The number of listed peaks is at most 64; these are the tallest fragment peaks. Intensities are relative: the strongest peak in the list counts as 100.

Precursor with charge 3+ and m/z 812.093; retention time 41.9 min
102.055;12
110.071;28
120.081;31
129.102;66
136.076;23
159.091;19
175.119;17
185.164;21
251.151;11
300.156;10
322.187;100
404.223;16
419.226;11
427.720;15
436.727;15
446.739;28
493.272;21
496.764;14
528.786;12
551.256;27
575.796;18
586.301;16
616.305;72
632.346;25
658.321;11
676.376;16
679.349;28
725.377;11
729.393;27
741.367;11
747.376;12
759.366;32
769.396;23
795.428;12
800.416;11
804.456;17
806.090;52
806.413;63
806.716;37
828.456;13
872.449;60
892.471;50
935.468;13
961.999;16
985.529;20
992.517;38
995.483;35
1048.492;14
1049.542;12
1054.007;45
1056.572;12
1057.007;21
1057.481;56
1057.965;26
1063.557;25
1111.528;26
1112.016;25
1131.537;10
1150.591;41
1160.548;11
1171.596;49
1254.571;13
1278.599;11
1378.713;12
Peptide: SRGDLETLLADLSAGMKEKTGGGK
Estimated probability: 99%
Molecular formula: C101H176N30O37S | Monoisotopic mass: 2433.2533 Da | Bonds covered: 12 of 23 | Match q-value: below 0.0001 | Protein's organism: Akkermansia muciniphila | Order taken from the database: S1-E6, G15-M16, E18-K19, T20-K24
Identified fragments: y5 (419.226) | y7 (676.376) | y8 (804.456) | y10 (992.517) | y10++ (496.764) | y11 (1063.557) | y12 (1150.591) | y12++ (575.796) | y13++ (632.346) | y14 (1378.713) | y15++ (725.377) | b6 (658.321) | b7 (759.366) | b8 (872.449) | b8++ (436.727) | b9 (985.529) | b9++ (493.272) | b10 (1056.572) | b10++ (528.786) | b11 (1171.596) | b11++ (586.301) | y1-H2O (129.102) | b7-H2O (741.367) | b8-H2O++ (427.720) | b18-H2O++ (935.468) | parent-H2O+++ (806.090) | parent-NH3+++ (806.413) | LAD internal (300.156) | Imm-E (102.055)

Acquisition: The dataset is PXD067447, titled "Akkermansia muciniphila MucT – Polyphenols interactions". The sample derives from Akkermansia muciniphila ATCC BAA-835. The proteins were cleaved with trypsin. Instrument: Orbitrap Exploris 480, HCD.